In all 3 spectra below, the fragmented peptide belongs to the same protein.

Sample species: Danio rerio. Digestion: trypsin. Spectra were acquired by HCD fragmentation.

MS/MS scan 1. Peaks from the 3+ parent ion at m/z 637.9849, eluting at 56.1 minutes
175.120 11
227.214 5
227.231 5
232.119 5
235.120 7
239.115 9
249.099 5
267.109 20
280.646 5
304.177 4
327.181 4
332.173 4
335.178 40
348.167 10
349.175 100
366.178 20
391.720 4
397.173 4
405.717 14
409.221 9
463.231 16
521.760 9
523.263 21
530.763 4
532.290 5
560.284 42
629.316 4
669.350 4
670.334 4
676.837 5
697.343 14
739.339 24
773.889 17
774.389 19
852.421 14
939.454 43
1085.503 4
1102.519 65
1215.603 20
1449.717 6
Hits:
1. HEVPPHIYSITDNAYR - secure, 99%
Labelled peaks:
175.120 11 y1
227.214 5 unknown
227.231 5 unknown
232.119 5 b4(2+)
235.120 7 int. PH
239.115 9 a2
249.099 5 b2-H2O
267.109 20 b2
280.646 5 b5(2+)
304.177 4 unknown
327.181 4 unknown
332.173 4 int. PPH
335.178 40 unknown
348.167 10 b3-H2O
349.175 100 b6(2+)
366.178 20 b3
391.720 4 unknown
397.173 4 unknown
405.717 14 b7(2+)
409.221 9 y3
463.231 16 b4
521.760 9 b9-H2O(2+)
523.263 21 y4
530.763 4 b9(2+)
532.290 5 a5
560.284 42 b5
629.316 4 unknown
669.350 4 a6
670.334 4 unknown
676.837 5 y11(2+)
697.343 14 b6
739.339 24 y6
773.889 17 y13(2+)
774.389 19 y13(2+) iso1
852.421 14 y7
939.454 43 y8
1085.503 4 unknown
1102.519 65 y9
1215.603 20 y10
1449.717 6 y12

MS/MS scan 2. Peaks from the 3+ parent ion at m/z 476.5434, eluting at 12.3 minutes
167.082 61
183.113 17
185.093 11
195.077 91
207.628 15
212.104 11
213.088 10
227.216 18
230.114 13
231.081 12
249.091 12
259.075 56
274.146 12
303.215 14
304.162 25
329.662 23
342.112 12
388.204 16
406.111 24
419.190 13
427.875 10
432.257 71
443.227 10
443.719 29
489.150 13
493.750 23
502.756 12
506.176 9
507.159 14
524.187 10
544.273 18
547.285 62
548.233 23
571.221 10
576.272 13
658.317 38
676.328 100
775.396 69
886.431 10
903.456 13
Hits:
1. EM(+15.99)M(+15.99)TQVEDERK - secure, 99%
Labelled peaks:
167.082 61 unknown
183.113 17 unknown
185.093 11 unknown
195.077 91 unknown
207.628 15 y3-H2O(2+)
212.104 11 int. TQ-H2O
213.088 10 b2-CH4SO
227.216 18 unknown
230.114 13 int. TQ
231.081 12 unknown
249.091 12 a2
259.075 56 b2-H2O
274.146 12 y4(2+)
303.215 14 y2
304.162 25 unknown
329.662 23 y5-H2O(2+)
342.112 12 unknown
388.204 16 y6(2+)
406.111 24 b3-H2O
419.190 13 unknown
427.875 10 unknown
432.257 71 y3
443.227 10 y7-H2O(2+)
443.719 29 y7-NH3(2+)
489.150 13 unknown
493.750 23 y8-H2O(2+)
502.756 12 y8(2+)
506.176 9 unknown
507.159 14 b4-H2O
524.187 10 int. M(+15.99)M(+15.99)TQ
544.273 18 y9-CH4SO(2+)
547.285 62 y4
548.233 23 unknown
571.221 10 unknown
576.272 13 y9(2+)
658.317 38 y5-H2O
676.328 100 y5
775.396 69 y6
886.431 10 y7-NH3
903.456 13 y7

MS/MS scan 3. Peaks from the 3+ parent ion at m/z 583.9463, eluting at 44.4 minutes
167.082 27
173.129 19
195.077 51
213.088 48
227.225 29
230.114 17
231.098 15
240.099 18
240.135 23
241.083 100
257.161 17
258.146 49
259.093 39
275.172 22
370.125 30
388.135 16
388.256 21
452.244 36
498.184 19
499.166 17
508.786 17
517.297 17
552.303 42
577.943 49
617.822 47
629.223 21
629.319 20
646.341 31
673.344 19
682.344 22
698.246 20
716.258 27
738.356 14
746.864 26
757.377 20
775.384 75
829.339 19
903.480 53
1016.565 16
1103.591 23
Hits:
1. QEEEMSLKEEELQK - secure, 99%
Labelled peaks:
167.082 27 unknown
173.129 19 unknown
195.077 51 unknown
213.088 48 unknown
227.225 29 unknown
230.114 17 a2
231.098 15 int. EE-CO
240.099 18 b2-H2O
240.135 23 unknown
241.083 100 b2-NH3
257.161 17 y2-H2O
258.146 49 y2-NH3
259.093 39 int. EE
275.172 22 y2
370.125 30 b3-NH3
388.135 16 int. EEE
388.256 21 y3
452.244 36 y7(2+)
498.184 19 b4-H2O
499.166 17 b4-NH3
508.786 17 y8(2+)
517.297 17 y4
552.303 42 y9(2+)
577.943 49 precursor-H2O(3+)
617.822 47 y10(2+)
629.223 21 b5-H2O
629.319 20 y5-NH3
646.341 31 y5
673.344 19 y11-H2O(2+)
682.344 22 y11(2+)
698.246 20 unknown
716.258 27 b6-H2O
738.356 14 y12-NH3(2+)
746.864 26 y12(2+)
757.377 20 y6-H2O
775.384 75 y6
829.339 19 b7-H2O
903.480 53 y7
1016.565 16 y8
1103.591 23 y9

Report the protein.
Myosin-11a isoform X1 (myh11a, A0A8M9QFE6).